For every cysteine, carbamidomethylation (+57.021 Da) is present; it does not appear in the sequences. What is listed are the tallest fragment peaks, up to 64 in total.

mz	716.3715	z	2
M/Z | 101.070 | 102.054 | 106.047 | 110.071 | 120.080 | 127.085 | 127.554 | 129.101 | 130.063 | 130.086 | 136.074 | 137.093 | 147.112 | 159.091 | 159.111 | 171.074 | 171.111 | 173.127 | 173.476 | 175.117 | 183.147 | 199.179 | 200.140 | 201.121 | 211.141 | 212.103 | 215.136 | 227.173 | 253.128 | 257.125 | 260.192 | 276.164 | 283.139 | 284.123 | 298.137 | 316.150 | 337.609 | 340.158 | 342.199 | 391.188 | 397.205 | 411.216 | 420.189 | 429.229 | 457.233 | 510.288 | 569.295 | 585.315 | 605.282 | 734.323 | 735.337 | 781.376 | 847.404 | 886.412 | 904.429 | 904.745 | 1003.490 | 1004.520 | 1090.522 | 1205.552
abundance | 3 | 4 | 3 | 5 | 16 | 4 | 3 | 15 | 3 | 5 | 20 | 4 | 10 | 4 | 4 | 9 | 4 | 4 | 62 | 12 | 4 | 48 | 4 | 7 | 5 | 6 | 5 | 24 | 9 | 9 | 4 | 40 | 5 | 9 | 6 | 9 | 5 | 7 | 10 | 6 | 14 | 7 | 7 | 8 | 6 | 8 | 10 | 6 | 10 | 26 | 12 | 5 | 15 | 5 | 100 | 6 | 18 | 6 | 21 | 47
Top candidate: ILDSVGIEVDDTR
Confidence in the match: very strong, 99%
Formula: C60H102N16O24 | Theoretical neutral mass: 1430.7253 Da | Precursor error: +2.2 ppm | Bond coverage: 10 of 12 | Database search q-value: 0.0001 | Protein match: Large ribosomal subunit protein P2 (ROHU_009309, A0A498N7B5) | Location: 49-61 | Taxon: Labeo rohita | Observed mass: 1430.728 Da | Order not shown by the fragments: V9-D10
Peak labels: immonium E at 102.054 | internal GI at 171.111 | y1 at 175.117 | a2 at 199.179 | b2 at 227.173 | y2 at 276.164 | internal LDS-18 at 298.137 | internal LDS at 316.150 | b3 at 342.199 | y3 at 391.188 | b4-18 at 411.216 | b4 at 429.229 | b5-18 at 510.288 | b6 at 585.315 | y5 at 605.282 | y6 at 734.323 | y7 at 847.404 | y8-18 at 886.412 | y8 at 904.429 | y9 at 1003.490 | y10 at 1090.522 | y11 at 1205.552

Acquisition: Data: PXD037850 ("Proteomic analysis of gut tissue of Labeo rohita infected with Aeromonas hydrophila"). The sample was obtained from Labeo rohita. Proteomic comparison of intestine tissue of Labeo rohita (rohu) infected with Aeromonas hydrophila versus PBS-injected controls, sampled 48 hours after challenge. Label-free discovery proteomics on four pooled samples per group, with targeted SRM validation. Conditions of this sample: material: intestine tissue; treatment: vehicle (PBS injection); time: 48 hours post infection. Protein cleavage by trypsin. Spectra were acquired by HCD fragmentation; the instrument was Orbitrap Fusion.